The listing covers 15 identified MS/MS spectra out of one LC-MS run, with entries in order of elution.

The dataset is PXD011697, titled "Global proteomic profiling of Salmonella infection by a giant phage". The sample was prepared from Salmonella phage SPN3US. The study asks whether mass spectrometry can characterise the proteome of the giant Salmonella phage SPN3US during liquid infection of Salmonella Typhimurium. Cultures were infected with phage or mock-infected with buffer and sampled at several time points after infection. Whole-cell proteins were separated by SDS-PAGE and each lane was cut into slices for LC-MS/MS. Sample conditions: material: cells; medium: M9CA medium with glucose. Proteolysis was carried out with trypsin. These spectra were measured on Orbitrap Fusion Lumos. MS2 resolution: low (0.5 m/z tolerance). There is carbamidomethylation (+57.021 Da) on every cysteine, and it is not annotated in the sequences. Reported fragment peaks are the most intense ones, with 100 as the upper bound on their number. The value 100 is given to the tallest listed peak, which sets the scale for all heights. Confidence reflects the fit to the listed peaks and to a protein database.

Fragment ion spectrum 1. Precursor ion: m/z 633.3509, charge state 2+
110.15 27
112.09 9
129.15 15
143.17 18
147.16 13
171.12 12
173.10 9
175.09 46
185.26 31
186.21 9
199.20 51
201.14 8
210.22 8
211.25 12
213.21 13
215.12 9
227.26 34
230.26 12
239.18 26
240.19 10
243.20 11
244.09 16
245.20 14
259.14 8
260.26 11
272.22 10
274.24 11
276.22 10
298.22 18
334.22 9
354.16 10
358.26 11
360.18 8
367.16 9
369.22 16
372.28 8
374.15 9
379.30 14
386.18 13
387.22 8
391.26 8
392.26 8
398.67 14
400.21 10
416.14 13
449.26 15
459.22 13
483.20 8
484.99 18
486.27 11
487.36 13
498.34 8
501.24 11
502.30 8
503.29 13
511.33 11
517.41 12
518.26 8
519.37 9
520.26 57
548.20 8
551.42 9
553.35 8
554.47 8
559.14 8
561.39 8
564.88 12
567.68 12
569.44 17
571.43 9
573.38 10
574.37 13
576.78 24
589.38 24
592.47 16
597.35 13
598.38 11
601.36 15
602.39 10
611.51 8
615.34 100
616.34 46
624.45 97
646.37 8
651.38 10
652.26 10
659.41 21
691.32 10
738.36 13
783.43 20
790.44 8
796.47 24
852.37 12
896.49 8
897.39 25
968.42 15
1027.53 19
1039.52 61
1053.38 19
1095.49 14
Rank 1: IIAATHQNLER
Chance of being right: 99%
Monoisotopic mass: 1264.6888 Da; Mass error: -1.2 ppm; Matched intensity: 33%; Backbone bonds with an ion: 6 of 10
Labelled peaks:
mz,ion
110.15,imm. H
175.09,y1
199.20,a2
227.26,b2
298.22,b3
369.22,b4
400.21,y3-NH3
484.99,y8++
520.26,y9++
589.38,b6-H2O
624.45,prec-H2O++
659.41,y5
796.47,y6
897.39,y7
968.42,y8
1039.52,y9

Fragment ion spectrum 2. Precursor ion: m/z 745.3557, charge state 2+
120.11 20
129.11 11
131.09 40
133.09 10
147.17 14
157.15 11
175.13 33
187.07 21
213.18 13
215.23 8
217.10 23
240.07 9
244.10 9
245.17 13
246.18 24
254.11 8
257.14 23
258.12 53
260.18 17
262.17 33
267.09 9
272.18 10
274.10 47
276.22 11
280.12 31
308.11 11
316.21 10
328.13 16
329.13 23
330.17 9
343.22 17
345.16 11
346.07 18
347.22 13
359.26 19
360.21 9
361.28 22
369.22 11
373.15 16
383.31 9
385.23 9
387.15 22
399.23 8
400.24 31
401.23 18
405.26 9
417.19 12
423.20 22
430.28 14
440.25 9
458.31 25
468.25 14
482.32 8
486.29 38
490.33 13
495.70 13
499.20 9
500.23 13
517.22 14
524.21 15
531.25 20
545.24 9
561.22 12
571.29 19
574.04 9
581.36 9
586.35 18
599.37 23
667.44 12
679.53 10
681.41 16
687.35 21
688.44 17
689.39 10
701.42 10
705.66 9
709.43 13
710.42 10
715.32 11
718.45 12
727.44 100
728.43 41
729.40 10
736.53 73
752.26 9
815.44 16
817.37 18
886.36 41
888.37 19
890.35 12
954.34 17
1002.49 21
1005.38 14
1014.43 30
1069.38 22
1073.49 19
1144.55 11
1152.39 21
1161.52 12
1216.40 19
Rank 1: DAAAFQAQTGEPQR
Chance of being right: 99%
Monoisotopic mass: 1488.6957 Da; Mass error: +0.8 ppm; Matched intensity: 25%; Backbone bonds with an ion: 9 of 13
Labelled peaks:
mz,ion
120.11,imm. F
157.15,y1-H2O
175.13,y1
187.07,b2
240.07,b3-H2O
258.12,b3
329.13,b4
400.24,y3
581.36,y10++
586.35,y5 or b6-H2O
687.35,y6
736.53,prec-H2O++
815.44,y7
886.36,y8
1014.43,y9
1073.49,b11-NH3
1144.55,y10-NH3
1161.52,y10

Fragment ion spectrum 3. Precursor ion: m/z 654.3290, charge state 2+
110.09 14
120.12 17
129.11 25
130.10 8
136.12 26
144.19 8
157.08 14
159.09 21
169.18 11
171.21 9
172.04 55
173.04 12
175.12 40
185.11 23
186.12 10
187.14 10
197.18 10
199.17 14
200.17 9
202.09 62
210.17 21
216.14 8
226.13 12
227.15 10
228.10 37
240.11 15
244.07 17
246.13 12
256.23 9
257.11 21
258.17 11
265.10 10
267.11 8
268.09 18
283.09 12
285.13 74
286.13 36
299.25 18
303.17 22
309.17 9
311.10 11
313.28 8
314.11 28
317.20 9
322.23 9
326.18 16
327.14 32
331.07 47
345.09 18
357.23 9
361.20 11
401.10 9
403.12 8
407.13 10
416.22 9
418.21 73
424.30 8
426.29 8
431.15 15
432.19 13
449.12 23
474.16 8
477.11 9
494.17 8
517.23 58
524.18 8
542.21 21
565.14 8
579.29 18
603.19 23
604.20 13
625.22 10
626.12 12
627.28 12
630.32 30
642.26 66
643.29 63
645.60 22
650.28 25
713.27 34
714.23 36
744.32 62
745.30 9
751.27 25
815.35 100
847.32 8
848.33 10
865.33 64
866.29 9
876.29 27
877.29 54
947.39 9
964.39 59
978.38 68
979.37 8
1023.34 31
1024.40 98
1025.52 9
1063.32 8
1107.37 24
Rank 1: NGIFYAPAANNR
Chance of being right: 99%
Monoisotopic mass: 1306.6418 Da; Mass error: +1.2 ppm; Matched intensity: 20%; Backbone bonds with an ion: 8 of 11; Protein's organism: Salmonella phage
Labelled peaks:
mz,ion
120.12,imm. F
144.19,a2
157.08,y1-H2O
172.04,b2
175.12,y1
257.11,a3
267.11,b3-H2O
268.09,b3-NH3
285.13,b3
357.23,y7++
403.12,y3
432.19,b4
474.16,y4
625.22,y6-NH3
642.26,y6
713.27,y7
876.29,y8
1023.34,y9

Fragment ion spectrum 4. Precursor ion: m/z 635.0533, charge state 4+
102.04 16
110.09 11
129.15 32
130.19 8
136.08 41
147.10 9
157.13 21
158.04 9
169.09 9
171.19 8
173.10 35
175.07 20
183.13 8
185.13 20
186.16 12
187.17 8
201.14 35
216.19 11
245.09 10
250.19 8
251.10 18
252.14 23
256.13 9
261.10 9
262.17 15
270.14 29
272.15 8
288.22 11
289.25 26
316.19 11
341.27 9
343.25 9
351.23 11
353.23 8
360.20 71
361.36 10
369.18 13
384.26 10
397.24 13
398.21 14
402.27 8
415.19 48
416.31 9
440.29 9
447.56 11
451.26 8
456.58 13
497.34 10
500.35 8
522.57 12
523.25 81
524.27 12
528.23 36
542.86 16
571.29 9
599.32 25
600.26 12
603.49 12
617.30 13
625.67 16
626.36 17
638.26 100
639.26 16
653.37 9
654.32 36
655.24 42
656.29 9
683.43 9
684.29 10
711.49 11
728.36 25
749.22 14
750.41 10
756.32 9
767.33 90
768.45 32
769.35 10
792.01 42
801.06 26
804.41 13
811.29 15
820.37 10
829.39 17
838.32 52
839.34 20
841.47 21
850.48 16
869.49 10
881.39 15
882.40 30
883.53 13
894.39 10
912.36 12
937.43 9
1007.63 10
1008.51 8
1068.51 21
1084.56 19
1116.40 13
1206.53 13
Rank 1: NYHIAETTADSKPATVAEDYANR
Chance of being right: 99%
Monoisotopic mass: 2536.1830 Da; Mass error: +0.4 ppm; Matched intensity: 51%; Backbone bonds with an ion: 16 of 22
Labelled peaks:
mz,ion
110.09,imm. H
136.08,imm. Y
157.13,y1-H2O
175.07,y1
261.10,b2-NH3
262.17,y4++
272.15,y2-NH3
289.25,y2
360.20,y3
361.36,y3 isotope
415.19,b3
416.31,b3 isotope
523.25,y4
524.27,y4 isotope
528.23,b4
571.29,a5
599.32,b5
600.26,b5 isotope
638.26,y5
639.26,y5 isotope
711.49,y13++
728.36,b6
767.33,y6
768.45,y6 isotope
792.01,b15-H2O++
801.06,b15++
804.41,y15++
820.37,y7-H2O
829.39,b7
838.32,y7
839.34,y7 isotope
850.48,b16++
937.43,y8
1116.40,b10
1206.53,y11

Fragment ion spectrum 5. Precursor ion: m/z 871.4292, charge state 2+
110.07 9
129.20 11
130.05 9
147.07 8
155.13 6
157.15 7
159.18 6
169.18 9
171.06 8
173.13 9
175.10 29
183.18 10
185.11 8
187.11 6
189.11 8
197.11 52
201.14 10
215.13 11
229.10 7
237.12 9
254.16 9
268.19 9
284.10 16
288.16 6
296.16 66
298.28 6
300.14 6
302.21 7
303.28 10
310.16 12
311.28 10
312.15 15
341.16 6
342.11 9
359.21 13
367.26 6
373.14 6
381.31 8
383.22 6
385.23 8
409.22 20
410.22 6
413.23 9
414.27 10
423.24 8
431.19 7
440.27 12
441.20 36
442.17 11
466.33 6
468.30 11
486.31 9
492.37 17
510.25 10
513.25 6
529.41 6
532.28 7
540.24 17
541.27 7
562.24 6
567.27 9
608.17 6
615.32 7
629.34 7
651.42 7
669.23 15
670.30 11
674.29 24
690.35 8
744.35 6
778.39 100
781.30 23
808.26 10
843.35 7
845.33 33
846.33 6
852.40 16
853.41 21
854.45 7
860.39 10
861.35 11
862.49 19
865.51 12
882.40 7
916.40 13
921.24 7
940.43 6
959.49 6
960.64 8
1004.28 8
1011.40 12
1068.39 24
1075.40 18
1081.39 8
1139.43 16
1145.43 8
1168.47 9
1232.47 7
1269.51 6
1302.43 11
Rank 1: TSITTVAM[Oxidation]LEM[Oxidation]TQAGR
Chance of being right: 99%
Monoisotopic mass: 1740.8386 Da; Mass error: +3.0 ppm; Matched intensity: 20%; Backbone bonds with an ion: 10 of 15
Labelled peaks:
mz,ion
157.15,y1-H2O
171.06,b2-H2O
175.10,y1
189.11,b2
215.13,y2-NH3
284.10,b3-H2O
302.21,b3
303.28,y3
385.23,b4-H2O
413.23,y4-H2O
431.19,y4
486.31,b5-H2O
532.28,y5
674.29,b7
808.26,y7
862.49,prec-H2O++
916.40,b9-H2O
921.24,y8
1068.39,y9
1139.43,y10

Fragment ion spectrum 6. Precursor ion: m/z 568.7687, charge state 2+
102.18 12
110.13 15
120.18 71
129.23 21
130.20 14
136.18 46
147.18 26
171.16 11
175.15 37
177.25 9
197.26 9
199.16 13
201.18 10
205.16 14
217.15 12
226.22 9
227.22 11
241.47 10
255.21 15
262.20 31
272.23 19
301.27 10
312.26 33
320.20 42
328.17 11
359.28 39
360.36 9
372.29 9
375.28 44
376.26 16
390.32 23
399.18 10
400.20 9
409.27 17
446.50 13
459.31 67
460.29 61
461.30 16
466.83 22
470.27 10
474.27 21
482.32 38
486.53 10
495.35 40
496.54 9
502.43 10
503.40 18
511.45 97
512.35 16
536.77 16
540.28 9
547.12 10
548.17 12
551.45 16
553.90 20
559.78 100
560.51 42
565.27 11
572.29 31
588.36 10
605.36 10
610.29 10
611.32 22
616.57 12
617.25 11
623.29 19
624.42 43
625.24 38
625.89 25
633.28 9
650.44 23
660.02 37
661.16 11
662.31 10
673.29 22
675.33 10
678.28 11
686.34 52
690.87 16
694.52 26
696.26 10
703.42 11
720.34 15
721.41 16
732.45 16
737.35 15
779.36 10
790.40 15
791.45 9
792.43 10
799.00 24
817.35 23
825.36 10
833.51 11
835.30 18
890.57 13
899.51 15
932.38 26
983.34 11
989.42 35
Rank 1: FGDMNIFHR
Chance of being right: 99%
Monoisotopic mass: 1135.5233 Da; Mass error: -0.4 ppm; Matched intensity: 27%; Backbone bonds with an ion: 8 of 8
Labelled peaks:
mz,ion
110.13,imm. H
175.15,y1
205.16,b2
312.26,y2
320.20,b3
459.31,y3
466.83,y7++
495.35,y8++
548.17,b5-NH3
559.78,prec-H2O++
565.27,b5
572.29,y4
678.28,b6
686.34,y5
817.35,y6
825.36,b7
932.38,y7
989.42,y8

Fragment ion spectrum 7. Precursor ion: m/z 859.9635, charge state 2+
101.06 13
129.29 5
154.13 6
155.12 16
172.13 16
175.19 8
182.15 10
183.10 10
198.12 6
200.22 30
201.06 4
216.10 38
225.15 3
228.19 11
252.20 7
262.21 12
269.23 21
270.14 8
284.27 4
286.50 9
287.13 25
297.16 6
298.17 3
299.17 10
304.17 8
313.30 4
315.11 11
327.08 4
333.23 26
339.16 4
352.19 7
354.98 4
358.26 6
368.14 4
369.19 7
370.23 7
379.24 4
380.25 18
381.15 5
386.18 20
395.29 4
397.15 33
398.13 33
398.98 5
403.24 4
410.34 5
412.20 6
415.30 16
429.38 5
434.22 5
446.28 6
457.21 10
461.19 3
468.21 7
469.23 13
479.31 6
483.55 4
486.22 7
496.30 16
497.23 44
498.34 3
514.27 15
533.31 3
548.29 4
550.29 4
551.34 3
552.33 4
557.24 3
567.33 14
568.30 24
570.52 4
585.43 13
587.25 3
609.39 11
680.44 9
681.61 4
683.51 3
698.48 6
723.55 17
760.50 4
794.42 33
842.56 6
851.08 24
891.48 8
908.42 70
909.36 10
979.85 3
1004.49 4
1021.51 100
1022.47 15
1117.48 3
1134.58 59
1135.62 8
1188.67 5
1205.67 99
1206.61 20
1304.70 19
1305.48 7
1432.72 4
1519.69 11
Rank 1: QASQVAILNANYIASR
Chance of being right: 99%
Monoisotopic mass: 1717.9111 Da; Mass error: +0.8 ppm; Matched intensity: 69%; Backbone bonds with an ion: 14 of 15
Labelled peaks:
mz,ion
101.06,a1
172.13,a2
175.19,y1
182.15,b2-H2O
200.22,b2
262.21,y2
269.23,b3-H2O
287.13,b3
315.11,y3-H2O
333.23,y3
397.15,b4-H2O
415.30,b4
446.28,y4
486.22,a5
496.30,b5-H2O
497.23,b5-NH3
498.34,b5-NH3 isotope
514.27,b5
557.24,a6
567.33,b6-H2O
568.30,b6-NH3
585.43,b6
609.39,y5
680.44,b7-H2O
681.61,b7-H2O isotope
698.48,b7
723.55,y6
760.50,y14++
794.42,y7
851.08,prec-H2O++
891.48,y8-NH3
908.42,y8
909.36,y8 isotope
1004.49,y9-NH3
1021.51,y9
1022.47,y9 isotope
1134.58,y10
1135.62,y10 isotope
1188.67,y11-NH3
1205.67,y11
1206.61,y11 isotope
1304.70,y12
1432.72,y13
1519.69,y14

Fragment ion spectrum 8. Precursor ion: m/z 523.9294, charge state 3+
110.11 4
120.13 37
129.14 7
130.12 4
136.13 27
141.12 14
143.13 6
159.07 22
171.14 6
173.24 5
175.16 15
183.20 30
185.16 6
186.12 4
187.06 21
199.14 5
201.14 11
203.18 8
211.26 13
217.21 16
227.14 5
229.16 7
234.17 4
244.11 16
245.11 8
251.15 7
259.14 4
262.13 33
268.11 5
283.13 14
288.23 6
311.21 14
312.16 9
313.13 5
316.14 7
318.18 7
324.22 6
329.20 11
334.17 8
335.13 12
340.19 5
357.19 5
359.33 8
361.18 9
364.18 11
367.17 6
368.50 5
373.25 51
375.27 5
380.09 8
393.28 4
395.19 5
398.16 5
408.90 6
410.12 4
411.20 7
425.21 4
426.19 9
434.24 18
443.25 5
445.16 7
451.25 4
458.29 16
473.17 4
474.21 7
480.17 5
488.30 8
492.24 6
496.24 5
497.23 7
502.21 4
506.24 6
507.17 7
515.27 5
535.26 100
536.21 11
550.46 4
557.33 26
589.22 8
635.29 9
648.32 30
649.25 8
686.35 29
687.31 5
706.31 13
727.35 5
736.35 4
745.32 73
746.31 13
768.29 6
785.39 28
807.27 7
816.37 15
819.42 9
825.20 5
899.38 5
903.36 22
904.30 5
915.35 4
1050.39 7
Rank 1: GEGLYFSAPITVCR
Chance of being right: 99%
Monoisotopic mass: 1568.7657 Da; Mass error: +0.4 ppm; Matched intensity: 45%; Backbone bonds with an ion: 11 of 13; Protein's organism: Salmonella phage
Labelled peaks:
mz,ion
120.13,imm. F
136.13,imm. Y
159.07,a2
175.16,y1
187.06,b2
244.11,b3
329.20,a4
334.17,b6++
335.13,y2
357.19,b4
373.25,y6++
408.90,y7++
434.24,y3
502.21,b5-H2O
535.26,y4
536.21,y4 isotope
648.32,y5
727.35,y6-H2O
736.35,b7-H2O
745.32,y6
746.31,y6 isotope
816.37,y7
903.36,y8
904.30,y8 isotope

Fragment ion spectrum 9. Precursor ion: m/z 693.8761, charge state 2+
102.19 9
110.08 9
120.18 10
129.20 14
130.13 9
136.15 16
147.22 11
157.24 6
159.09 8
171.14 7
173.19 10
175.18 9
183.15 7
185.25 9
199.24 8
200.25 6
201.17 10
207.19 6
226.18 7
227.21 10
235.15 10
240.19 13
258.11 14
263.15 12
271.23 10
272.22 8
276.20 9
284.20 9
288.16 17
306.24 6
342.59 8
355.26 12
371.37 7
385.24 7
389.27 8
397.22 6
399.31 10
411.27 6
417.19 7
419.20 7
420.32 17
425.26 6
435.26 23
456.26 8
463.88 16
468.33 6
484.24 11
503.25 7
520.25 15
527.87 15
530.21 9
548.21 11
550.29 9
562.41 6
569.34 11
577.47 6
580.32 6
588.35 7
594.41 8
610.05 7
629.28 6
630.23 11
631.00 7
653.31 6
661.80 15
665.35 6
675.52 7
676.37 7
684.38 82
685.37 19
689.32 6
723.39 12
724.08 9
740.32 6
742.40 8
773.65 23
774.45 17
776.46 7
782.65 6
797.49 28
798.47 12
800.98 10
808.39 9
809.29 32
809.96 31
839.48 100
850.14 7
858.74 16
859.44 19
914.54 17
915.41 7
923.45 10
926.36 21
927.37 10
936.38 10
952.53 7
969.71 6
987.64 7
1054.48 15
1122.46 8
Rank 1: TADM[Oxidation]IPPLLFPR
Chance of being right: 99%
Monoisotopic mass: 1385.7377 Da; Mass error: -0.0 ppm; Matched intensity: 27%; Backbone bonds with an ion: 6 of 11
Labelled peaks:
mz,ion
120.18,imm. F
157.24,y1-H2O
173.19,b2
175.18,y1
288.16,b3
417.19,b4-H2O
419.20,y3
420.32,y7++
435.26,b4
520.25,a5
530.21,b5-H2O
548.21,b5
684.38,prec-H2O++
839.48,y7
952.53,y8

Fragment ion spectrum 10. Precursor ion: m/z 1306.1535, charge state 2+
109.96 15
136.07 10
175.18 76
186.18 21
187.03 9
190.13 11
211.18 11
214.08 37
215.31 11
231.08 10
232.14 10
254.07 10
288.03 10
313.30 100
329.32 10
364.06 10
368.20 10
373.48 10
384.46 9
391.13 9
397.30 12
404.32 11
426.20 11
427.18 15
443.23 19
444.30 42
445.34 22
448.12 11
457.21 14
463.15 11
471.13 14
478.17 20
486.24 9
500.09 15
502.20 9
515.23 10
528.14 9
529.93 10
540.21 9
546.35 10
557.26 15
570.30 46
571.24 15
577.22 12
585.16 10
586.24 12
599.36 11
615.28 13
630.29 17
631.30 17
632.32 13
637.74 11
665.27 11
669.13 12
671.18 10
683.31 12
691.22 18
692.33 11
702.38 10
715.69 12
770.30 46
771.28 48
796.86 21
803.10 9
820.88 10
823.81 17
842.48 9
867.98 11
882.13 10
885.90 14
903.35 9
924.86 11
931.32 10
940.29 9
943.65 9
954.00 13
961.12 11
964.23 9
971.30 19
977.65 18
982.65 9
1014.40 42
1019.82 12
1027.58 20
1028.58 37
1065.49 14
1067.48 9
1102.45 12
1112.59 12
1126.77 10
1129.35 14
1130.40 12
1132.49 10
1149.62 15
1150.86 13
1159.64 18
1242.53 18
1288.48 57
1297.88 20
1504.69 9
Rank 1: NVVMITAQNHGFAVDEDSLPANLR
Chance of being right: 99%
Monoisotopic mass: 2610.2860 Da; Mass error: +2.5 ppm; Matched intensity: 37%; Backbone bonds with an ion: 13 of 23
Labelled peaks:
mz,ion
109.96,imm. H
175.18,y1
186.18,a2
214.08,b2
288.03,y2
313.30,b3
426.20,b4-H2O
427.18,b4-NH3
444.30,b4
540.21,b5-NH3
557.26,b5
570.30,y5
571.24,y5 isotope
630.29,a6
683.31,y6
770.30,y7
820.88,y15++
971.30,b9
977.65,y18++
1014.40,y9
1129.35,y10
1130.40,y10 isotope

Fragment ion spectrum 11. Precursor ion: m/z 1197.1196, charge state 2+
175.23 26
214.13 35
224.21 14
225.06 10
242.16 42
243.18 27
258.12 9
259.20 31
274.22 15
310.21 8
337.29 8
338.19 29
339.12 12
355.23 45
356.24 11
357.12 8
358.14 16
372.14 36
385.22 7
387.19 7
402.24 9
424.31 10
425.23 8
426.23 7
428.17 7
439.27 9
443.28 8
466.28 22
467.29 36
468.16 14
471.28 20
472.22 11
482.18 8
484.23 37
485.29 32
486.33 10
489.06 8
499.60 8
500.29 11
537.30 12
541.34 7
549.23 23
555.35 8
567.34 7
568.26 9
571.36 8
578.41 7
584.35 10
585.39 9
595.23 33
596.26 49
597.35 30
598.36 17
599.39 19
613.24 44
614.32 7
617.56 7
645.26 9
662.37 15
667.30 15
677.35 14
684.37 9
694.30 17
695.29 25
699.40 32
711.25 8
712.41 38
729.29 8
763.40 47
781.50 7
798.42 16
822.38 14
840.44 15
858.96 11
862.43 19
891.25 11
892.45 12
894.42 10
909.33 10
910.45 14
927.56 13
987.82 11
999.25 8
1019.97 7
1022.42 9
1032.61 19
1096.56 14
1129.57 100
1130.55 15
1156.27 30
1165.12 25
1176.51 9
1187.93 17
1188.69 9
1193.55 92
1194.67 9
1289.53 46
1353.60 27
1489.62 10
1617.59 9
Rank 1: QLLEEVQSICPPHVTIM[Oxidation]QVR
Chance of being right: 99%
Monoisotopic mass: 2392.2243 Da; Mass error: +0.2 ppm; Matched intensity: 49%; Backbone bonds with an ion: 17 of 19
Labelled peaks:
mz,ion
175.23,y1
214.13,a2
224.21,b2-H2O
242.16,b2
274.22,y2
337.29,b3-H2O
338.19,b3-NH3
355.23,b3
356.24,b3 isotope
385.22,y3-NH3
402.24,y3
466.28,b4-H2O
467.29,b4-NH3
468.16,b4-NH3 isotope
484.23,b4
549.23,y4
595.23,b5-H2O
596.26,b5-NH3
613.24,b5
614.32,b5 isotope
662.37,y5
677.35,y11++
684.37,a6
694.30,b6-H2O
695.29,b6-NH3
712.41,b6
763.40,y6
822.38,b7-H2O
840.44,b7
862.43,y7
910.45,b8-NH3
927.56,b8
1019.97,y17++
1096.56,y9
1193.55,y10
1194.67,y10 isotope
1353.60,y11

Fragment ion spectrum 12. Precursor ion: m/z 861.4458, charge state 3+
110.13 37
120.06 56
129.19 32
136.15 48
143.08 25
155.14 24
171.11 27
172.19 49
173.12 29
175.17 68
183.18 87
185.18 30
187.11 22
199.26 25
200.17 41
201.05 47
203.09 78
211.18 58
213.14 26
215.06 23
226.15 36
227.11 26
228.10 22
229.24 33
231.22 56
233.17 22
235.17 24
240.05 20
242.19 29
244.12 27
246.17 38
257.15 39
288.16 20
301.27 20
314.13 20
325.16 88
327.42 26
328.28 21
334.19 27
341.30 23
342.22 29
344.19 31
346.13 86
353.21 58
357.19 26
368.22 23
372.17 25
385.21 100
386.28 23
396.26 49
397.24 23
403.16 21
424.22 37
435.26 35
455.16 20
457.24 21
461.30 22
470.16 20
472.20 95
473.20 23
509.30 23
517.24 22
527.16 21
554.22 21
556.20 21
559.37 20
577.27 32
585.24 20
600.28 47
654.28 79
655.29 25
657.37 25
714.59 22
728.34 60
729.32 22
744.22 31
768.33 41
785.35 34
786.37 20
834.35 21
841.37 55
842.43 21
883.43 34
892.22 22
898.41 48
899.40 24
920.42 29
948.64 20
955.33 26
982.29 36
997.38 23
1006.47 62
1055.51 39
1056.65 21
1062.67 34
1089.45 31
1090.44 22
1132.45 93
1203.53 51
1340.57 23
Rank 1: TEDIDLINEINKETILQQPEAR
Chance of being right: 99%
Monoisotopic mass: 2581.3235 Da; Mass error: -3.1 ppm; Matched intensity: 25%; Backbone bonds with an ion: 12 of 21
Labelled peaks:
mz,ion
175.17,y1
203.09,a2
213.14,b2-H2O
231.22,b2
246.17,y2
346.13,b3
357.19,y3-H2O
455.16,y4-NH3
472.20,y4
473.20,y4 isotope
556.20,b5-H2O
600.28,y5
728.34,y6
729.32,y6 isotope
841.37,y7
842.43,y7 isotope
892.22,y15++
948.64,y16++
1055.51,y9
1056.65,y9 isotope
1062.67,y18++

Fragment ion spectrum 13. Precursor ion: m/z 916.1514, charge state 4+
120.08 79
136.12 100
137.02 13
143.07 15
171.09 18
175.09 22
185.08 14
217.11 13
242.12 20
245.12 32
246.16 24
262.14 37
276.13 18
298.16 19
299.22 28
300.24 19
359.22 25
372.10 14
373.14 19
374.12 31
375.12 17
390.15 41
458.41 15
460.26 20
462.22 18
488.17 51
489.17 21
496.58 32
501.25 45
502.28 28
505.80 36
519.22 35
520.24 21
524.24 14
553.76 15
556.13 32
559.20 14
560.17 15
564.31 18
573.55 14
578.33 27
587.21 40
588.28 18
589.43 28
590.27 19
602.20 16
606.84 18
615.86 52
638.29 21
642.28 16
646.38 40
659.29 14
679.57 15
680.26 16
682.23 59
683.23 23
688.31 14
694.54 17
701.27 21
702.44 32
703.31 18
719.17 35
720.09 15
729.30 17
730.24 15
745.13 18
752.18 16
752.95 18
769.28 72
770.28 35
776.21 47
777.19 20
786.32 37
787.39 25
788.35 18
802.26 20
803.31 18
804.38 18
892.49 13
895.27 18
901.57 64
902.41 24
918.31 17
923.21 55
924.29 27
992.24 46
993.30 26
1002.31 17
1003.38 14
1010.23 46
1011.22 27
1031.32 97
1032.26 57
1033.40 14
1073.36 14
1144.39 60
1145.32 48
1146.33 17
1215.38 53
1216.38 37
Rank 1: HDTSDYGFSYGAGLQFNPM[Oxidation]ENVALDFSYEQSR
Chance of being right: 99%
Monoisotopic mass: 3660.5740 Da; Mass error: +0.7 ppm; Matched intensity: 50%; Backbone bonds with an ion: 17 of 31
Labelled peaks:
mz,ion
120.08,imm. F
136.12,imm. Y
175.09,y1
262.14,y2
372.10,y3-H2O
373.14,y3-NH3
390.15,y3
462.22,b8++
505.80,b9++
519.22,y4
556.13,b5
587.21,b10++
615.86,b11++
682.23,y5
683.23,y5 isotope
719.17,b6
720.09,b6 isotope
769.28,y6
770.28,y6 isotope
776.21,b7
777.19,b7 isotope
895.27,a8
901.57,y15++
923.21,b8
924.29,b8 isotope
1010.23,b9
1011.22,b9 isotope
1031.32,y8
1032.26,y8 isotope
1144.39,y9
1145.32,y9 isotope
1215.38,y10
1216.38,y10 isotope

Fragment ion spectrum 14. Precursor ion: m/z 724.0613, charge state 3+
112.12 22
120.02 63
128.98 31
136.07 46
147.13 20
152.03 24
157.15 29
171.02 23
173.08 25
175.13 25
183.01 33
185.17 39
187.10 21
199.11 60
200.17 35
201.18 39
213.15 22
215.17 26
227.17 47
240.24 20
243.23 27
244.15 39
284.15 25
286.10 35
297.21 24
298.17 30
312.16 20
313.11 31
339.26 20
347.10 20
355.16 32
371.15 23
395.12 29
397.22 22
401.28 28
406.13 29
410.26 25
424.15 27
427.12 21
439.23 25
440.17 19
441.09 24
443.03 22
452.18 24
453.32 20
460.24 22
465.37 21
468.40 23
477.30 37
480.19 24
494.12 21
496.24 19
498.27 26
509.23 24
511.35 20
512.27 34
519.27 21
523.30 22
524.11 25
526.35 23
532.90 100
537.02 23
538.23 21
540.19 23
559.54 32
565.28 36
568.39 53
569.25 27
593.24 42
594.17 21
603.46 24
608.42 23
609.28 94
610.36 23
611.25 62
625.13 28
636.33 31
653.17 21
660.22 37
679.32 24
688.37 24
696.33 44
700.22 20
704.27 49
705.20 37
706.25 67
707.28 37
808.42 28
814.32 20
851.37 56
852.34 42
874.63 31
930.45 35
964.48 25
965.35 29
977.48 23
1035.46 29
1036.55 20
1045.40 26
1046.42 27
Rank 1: IPIAGIAGDQQAALFGQLCVK
Chance of being right: 90%
Monoisotopic mass: 2169.1616 Da; Mass error: +0.2 ppm; Matched intensity: 23%; Backbone bonds with an ion: 13 of 20
Labelled peaks:
mz,ion
120.02,imm. F
128.98,y1-H2O
147.13,y1
183.01,a2
395.12,b4
406.13,y3
452.18,b5
519.27,y4
532.90,b11++
565.28,b6
568.39,b12++
636.33,b7
660.22,b14++
704.27,y6
808.42,b9
851.37,y7
964.48,y8
1035.46,y9
1036.55,y9 isotope

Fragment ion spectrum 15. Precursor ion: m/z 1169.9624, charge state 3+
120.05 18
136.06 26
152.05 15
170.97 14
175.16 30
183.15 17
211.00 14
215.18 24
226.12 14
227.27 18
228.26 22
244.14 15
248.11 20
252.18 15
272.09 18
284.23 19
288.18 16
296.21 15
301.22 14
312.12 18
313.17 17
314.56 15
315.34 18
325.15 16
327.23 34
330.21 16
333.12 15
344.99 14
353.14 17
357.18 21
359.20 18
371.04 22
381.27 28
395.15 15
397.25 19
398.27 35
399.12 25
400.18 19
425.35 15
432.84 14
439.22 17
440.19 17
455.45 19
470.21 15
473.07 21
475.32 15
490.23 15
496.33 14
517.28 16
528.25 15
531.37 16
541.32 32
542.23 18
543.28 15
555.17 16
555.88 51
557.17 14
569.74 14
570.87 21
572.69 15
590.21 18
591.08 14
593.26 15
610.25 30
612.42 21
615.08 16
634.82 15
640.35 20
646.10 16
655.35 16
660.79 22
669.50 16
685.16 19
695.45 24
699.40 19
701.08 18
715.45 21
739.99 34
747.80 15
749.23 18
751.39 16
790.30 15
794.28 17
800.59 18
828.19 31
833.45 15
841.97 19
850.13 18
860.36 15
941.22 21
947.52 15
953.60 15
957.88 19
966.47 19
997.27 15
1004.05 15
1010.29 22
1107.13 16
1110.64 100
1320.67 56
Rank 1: LNVAPGLLNDAFISAMAEICSPLPGAVSLLNAIR
Chance of being right: 90%
Monoisotopic mass: 3506.8629 Da; Mass error: +0.7 ppm; Matched intensity: 23%; Backbone bonds with an ion: 11 of 33
Labelled peaks:
mz,ion
120.05,imm. F
175.16,y1
228.26,b2
288.18,y2
327.23,b3
359.20,y3
381.27,b4-NH3
398.27,b4
555.88,y11++
699.40,y6
850.13,b17++
941.22,y18++
1110.64,y11
1320.67,y13